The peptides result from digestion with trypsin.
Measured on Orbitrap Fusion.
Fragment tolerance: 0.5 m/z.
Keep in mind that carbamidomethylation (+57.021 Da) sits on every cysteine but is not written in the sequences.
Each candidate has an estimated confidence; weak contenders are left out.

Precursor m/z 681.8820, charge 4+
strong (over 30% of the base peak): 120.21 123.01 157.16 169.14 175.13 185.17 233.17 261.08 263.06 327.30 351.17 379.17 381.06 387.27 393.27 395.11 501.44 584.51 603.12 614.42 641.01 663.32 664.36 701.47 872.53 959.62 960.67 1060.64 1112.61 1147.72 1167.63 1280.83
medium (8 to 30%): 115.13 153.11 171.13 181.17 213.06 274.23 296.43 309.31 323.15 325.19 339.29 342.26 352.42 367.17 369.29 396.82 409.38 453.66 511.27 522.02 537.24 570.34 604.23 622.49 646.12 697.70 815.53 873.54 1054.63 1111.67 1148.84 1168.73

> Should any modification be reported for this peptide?
No, there is none to report.

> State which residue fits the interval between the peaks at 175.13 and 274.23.
Observed 99.10, residue mass 99.07, matched to valine (V).

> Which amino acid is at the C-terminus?
The residue is arginine (R).

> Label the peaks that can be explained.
{"233.17": "a2", "872.53": "y8", "120.21": "immonium F", "501.44": "y4", "1167.63": "b11", "641.01": "b12 2+", "584.51": "b11 2+", "959.62": "y9", "175.13": "y1", "261.08": "b2", "614.42": "y5", "1060.64": "y10", "157.16": "y1-H2O", "1147.72": "y11", "1280.83": "b12", "701.47": "y6", "960.67": "y9 13C", "387.27": "y3", "1112.61": "b22 2+", "815.53": "y7", "1054.63": "b10", "873.54": "y8 13C", "697.70": "b13 2+", "274.23": "y2", "1148.84": "y11 13C", "369.29": "y3-H2O"}

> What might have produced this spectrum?
FIQSVGHLGDILLAISTSGNSLNIVR - 99%